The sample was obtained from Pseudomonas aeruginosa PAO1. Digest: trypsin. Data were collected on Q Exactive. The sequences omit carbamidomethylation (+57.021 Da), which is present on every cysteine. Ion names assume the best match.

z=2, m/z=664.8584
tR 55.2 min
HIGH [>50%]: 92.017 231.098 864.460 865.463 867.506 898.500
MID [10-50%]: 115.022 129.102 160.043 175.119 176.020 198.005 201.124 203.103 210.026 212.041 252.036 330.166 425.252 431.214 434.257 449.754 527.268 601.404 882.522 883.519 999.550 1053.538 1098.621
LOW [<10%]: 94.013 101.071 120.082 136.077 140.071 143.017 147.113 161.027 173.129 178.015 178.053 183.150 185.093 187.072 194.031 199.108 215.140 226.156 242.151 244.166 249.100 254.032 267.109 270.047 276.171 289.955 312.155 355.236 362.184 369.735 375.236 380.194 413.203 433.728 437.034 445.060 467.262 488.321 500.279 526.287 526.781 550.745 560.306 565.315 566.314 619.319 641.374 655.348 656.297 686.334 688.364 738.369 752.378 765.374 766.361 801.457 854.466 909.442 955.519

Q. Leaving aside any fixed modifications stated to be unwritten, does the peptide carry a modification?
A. No, none.

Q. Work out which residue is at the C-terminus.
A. It is lysine (K).

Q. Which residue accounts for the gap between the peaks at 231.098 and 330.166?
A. The spacing comes out at 99.068. That corresponds to valine (V), residue mass 99.068.

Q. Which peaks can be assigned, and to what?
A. {"147.11": "y1 +K", "244.17": "y2 +P", "560.31": "y5 +QST", "688.36": "y6 +Q", "898.50": "y8 +PL", "449.75": "y8++", "999.55": "y9 +T", "500.28": "y9++", "1098.62": "y10 +V", "231.10": "b2 +TE", "330.17": "b3 +V", "431.21": "b4 +T", "129.10": "y1-H2O", "226.16": "y2-H2O", "312.16": "b3-H2O", "413.20": "b4-H2O", "752.38": "b7-NH3", "203.10": "a2", "467.26": "int. PLQQ", "655.35": "int. PLQQST", "101.07": "imm Q"}

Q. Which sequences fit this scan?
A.
* TEVTPLQQSTPK, confident, 99%

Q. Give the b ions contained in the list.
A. b2, b3 and b4.

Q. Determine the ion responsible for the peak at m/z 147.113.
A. mz=147.113; ion=y1; description=the last residue (K), charge 1+